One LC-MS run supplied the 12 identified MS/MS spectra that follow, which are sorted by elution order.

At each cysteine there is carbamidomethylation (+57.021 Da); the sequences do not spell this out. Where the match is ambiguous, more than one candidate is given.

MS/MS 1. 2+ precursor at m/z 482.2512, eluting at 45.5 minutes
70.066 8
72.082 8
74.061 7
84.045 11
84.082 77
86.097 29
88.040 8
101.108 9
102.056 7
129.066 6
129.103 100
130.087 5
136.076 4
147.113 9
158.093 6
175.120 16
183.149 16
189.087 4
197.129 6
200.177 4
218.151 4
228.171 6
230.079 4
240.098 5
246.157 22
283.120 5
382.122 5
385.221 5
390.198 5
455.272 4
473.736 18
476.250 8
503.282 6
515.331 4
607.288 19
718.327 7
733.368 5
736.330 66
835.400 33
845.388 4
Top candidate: KVEMTEAR
How sure: confident, 99%
Formula: C39H70N12O14S | Theoretical neutral mass: 962.4855 Da | Mass error: +2.4 ppm | Measured neutral mass: 962.488 Da
Peak labels:
72.08	imm V
74.06	imm T
84.05	imm E-H2O
84.08	imm K-NH3
101.11	a1
102.06	imm E
158.09	y1-NH3
175.12	y1
200.18	a2
228.17	b2
246.16	y2
473.74	p-NH3^2
476.25	y4
607.29	y5
718.33	y6-H2O
736.33	y6
835.40	y7

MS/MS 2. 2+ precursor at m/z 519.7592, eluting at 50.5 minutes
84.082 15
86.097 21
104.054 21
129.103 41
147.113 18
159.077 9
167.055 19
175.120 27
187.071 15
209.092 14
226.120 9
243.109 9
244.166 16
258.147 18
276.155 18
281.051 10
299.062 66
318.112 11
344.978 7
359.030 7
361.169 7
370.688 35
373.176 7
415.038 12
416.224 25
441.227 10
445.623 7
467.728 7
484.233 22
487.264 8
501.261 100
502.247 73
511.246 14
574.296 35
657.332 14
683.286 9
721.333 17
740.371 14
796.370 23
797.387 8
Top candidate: NKLEYDEK
How sure: confident, 98%
Formula: C45H71N11O17 | Theoretical neutral mass: 1037.5029 Da | Mass error: +0.9 ppm | Measured neutral mass: 1037.504 Da
Peak labels:
84.08	imm K-NH3
86.10	imm L/I
129.10	y1-H2O
147.11	y1
226.12	b2-NH3
258.15	y2-H2O
276.16	y2
373.18	y3-H2O
511.25	p-NH3^2
683.29	y5
796.37	y6
Probable co-eluting peptide: DAMM[Oxidation]SAPGSR/2 at m/z 519.72, with y1 175.12, b2 187.07, b3 318.11, y4 416.22, y5 487.26, y6 574.30, y7 721.33

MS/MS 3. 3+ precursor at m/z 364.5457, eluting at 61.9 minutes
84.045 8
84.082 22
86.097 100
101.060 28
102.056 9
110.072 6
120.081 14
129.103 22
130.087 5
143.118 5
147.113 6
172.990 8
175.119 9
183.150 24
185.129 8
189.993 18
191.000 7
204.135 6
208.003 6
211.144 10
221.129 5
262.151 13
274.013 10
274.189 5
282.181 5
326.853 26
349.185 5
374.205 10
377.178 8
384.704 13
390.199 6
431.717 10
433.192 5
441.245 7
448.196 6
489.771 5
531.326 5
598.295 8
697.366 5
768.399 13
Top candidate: LPIAVAHGEGK
How sure: confident, 99%
Formula: C49H82N14O14 | Theoretical neutral mass: 1090.6135 Da | Mass error: +1.6 ppm | Measured neutral mass: 1090.615 Da
Peak labels:
84.05	imm E-H2O
84.08	imm K-NH3
86.10	imm L/I
102.06	imm E
110.07	imm H
129.10	y1-H2O
130.09	y1-NH3
147.11	y1
183.15	a2
185.13	int(IA)
204.14	y2
211.14	b2
282.18	int(PIA)
326.85	y10^3
349.19	y7^2
384.70	y8^2
390.20	y4
441.25	y9^2
489.77	y10^2
598.30	y6
697.37	y7
768.40	y8

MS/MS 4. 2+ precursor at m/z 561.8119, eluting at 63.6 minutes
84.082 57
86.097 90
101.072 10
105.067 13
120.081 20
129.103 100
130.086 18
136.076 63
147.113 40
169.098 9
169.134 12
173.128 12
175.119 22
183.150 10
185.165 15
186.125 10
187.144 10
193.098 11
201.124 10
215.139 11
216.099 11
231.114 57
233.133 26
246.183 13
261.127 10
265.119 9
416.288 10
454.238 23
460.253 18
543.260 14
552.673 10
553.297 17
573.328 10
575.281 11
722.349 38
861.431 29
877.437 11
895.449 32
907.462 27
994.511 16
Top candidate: KVSNYDGLVK
How sure: confident, 99%
Formula: C50H83N13O16 | Theoretical neutral mass: 1121.6081 Da | Mass error: +1.0 ppm | Measured neutral mass: 1121.609 Da
Peak labels:
84.08	imm K-NH3
86.10	imm L/I
129.10	y1-H2O
130.09	y1-NH3
136.08	imm Y
147.11	y1
246.18	y2
416.29	y4
553.30	p-NH3^2
575.28	b5-NH3
877.44	b8
895.45	y8
994.51	y9

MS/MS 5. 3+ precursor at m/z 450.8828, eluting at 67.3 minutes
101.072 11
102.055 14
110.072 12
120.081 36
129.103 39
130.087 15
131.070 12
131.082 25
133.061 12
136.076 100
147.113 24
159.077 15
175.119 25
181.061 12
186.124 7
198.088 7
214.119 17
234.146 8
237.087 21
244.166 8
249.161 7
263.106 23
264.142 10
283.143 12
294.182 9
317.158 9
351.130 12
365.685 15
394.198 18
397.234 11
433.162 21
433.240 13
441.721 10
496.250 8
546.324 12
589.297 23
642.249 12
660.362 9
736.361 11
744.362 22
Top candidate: CHICAYIASQK
How sure: probable, 90%
Formula: C57H91N17O17S2 | Theoretical neutral mass: 1349.6220 Da | Mass error: +3.4 ppm | Measured neutral mass: 1349.627 Da
Peak labels:
101.07	imm Q
110.07	imm H
129.10	y1-H2O
130.09	y1-NH3
136.08	imm Y
147.11	y1
433.24	y4
546.32	y5
642.25	b5

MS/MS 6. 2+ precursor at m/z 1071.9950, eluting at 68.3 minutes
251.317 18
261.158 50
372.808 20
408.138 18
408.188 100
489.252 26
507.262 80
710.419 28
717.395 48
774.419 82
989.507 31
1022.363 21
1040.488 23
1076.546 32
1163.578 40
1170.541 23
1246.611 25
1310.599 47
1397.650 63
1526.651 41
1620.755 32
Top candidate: FLNNQESM[Oxidation]SSSQGPIVM[Oxidation]NK
How sure: confident, 99%
Formula: C88H143N25O33S2 | Theoretical neutral mass: 2141.9722 Da | Mass error: +1.5 ppm | Measured neutral mass: 2141.975 Da
Peak labels:
261.16	b2
408.19	y3
489.25	b4
507.26	y4
710.42	y7-CH4SO
717.40	y6
774.42	y7
989.51	y9
1076.55	y10
1163.58	y11
1246.61	y12-CH4SO
1310.60	y12
1397.65	y13

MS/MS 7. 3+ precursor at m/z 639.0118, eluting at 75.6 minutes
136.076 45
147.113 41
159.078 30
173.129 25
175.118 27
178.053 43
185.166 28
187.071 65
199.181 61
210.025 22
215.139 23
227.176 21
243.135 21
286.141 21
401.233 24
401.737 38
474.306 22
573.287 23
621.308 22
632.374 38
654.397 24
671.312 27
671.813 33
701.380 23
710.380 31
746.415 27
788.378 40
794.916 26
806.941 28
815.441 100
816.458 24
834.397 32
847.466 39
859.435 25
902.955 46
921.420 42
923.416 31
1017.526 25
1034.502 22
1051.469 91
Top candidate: DAVPIKSEVETNGTSIVR
How sure: probable, 90%
Formula: C81H139N23O30 | Theoretical neutral mass: 1914.0058 Da | Mass error: +4.0 ppm | Measured neutral mass: 1914.014 Da
Peak labels:
159.08	a2
175.12	y1
187.07	b2
286.14	b3
474.31	y4
632.37	y6
701.38	y13-H2O^2
710.38	y13^2
746.42	y7
806.94	y15-NH3^2
815.44	y15^2
847.47	y8

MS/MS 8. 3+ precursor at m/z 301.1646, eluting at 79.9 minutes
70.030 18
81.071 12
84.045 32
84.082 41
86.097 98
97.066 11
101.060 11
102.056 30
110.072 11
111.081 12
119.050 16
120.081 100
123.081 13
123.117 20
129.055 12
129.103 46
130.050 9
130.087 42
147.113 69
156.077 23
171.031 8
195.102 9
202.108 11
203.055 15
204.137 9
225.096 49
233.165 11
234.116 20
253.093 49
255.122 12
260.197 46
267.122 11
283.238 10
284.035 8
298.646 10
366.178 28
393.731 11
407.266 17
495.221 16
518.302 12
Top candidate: DHLEFLK
How sure: confident, 99%
Formula: C42H64N10O12 | Theoretical neutral mass: 900.4705 Da | Mass error: +1.6 ppm | Measured neutral mass: 900.472 Da
Peak labels:
84.05	imm E-H2O
84.08	imm K-NH3
86.10	imm L/I
102.06	imm E
110.07	imm H
120.08	imm F
129.10	y1-H2O
130.09	y1-NH3
147.11	y1
204.14	y3^2
225.10	a2
253.09	b2
260.20	y2
366.18	b3
393.73	y6^2
407.27	y3
495.22	b4
518.30	y4-H2O

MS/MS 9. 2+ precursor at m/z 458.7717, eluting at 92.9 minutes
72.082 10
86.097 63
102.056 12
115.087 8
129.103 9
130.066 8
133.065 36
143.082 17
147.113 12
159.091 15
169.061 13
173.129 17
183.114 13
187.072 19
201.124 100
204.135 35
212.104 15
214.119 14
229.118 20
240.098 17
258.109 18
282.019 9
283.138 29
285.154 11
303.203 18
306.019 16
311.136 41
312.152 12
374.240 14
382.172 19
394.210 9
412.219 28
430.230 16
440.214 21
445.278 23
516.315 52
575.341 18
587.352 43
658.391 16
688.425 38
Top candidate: DLLDLTVK
How sure: probable, 90%
Formula: C41H73N9O14 | Theoretical neutral mass: 915.5277 Da | Mass error: +1.3 ppm | Measured neutral mass: 915.529 Da
Peak labels:
72.08	imm V
86.10	imm L/I
129.10	y1-H2O
147.11	y1
201.12	a2
229.12	b2
575.34	y5
688.43	y6

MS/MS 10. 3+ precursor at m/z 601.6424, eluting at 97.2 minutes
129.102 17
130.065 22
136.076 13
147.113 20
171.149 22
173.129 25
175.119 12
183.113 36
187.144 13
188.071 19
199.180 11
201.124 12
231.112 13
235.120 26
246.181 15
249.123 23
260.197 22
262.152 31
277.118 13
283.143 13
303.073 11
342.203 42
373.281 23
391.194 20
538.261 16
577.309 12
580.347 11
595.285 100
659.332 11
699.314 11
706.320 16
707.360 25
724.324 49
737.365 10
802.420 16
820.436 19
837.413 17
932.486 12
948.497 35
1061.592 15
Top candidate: EFLPHITQLEGFESR
How sure: confident, 99%
Formula: C82H123N21O25 | Theoretical neutral mass: 1801.8999 Da | Mass error: +3.0 ppm | Measured neutral mass: 1801.905 Da
Peak labels:
175.12	y1
235.12	int(PH)
249.12	a2
262.15	y2
277.12	b2
391.19	y3
538.26	y4
577.31	int(PHITQ)
595.29	y5
706.32	y6-H2O
707.36	y12^2
724.32	y6
820.44	b7-H2O
837.41	y7
948.50	b8-H2O

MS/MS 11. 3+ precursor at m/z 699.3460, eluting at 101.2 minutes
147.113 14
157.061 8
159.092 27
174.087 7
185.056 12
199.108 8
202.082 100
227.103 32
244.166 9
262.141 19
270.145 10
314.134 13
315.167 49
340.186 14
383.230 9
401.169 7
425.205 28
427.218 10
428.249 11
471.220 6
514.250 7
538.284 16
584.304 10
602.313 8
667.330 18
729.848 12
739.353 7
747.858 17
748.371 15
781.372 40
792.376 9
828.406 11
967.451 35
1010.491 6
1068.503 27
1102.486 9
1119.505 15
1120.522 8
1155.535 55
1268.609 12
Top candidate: SNILSSPEISTWNEIYDK
How sure: confident, 99%
Formula: C93H142N22O33 | Theoretical neutral mass: 2095.0110 Da | Mass error: +2.5 ppm | Measured neutral mass: 2095.016 Da
Peak labels:
147.11	y1
159.09	imm W
174.09	a2
185.06	b2-NH3
199.11	int(PE-CO)
202.08	b2
227.10	int(PE)
262.14	y2
314.13	int(SPE)
315.17	b3
340.19	int(PEI)
401.17	int(SSPE)
425.21	y3
427.22	int(SPEI)
428.25	b4
538.28	y4
584.30	b6-H2O
602.31	b6
667.33	y5
739.35	y12-NH3^2
747.86	y12^2
781.37	y6
828.41	b8
967.45	y7
1068.50	y8
1155.54	y9
1268.61	y10

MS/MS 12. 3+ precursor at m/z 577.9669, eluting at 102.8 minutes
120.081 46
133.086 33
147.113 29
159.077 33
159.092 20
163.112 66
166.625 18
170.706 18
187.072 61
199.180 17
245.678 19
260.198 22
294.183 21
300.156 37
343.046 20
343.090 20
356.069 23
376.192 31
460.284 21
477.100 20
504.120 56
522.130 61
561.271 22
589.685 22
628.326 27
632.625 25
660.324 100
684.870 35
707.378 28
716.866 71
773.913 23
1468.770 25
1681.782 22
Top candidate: DALLSM[Oxidation]IQHGAADVFK
How sure: probable, 90%
Formula: C76H122N20O24S | Theoretical neutral mass: 1730.8662 Da | Mass error: +7.3 ppm | Measured neutral mass: 1730.879 Da
Peak labels:
120.08	imm F
147.11	y1
159.08	a2
187.07	b2
294.18	y2
300.16	b3
628.33	y12-CH4SO^2
660.32	y12^2
684.87	y13-CH4SO^2
707.38	y7
716.87	y13^2

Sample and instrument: The sample material stems from Saccharomyces cerevisiae. Sample conditions: treatment: anti-FLAG pull-down (bait Xrn1-FLAG); extract: SDS-PAGE in-gel tryptic digest. The proteins were cleaved with trypsin. Note that the data were acquired on Q Exactive with HCD fragmentation.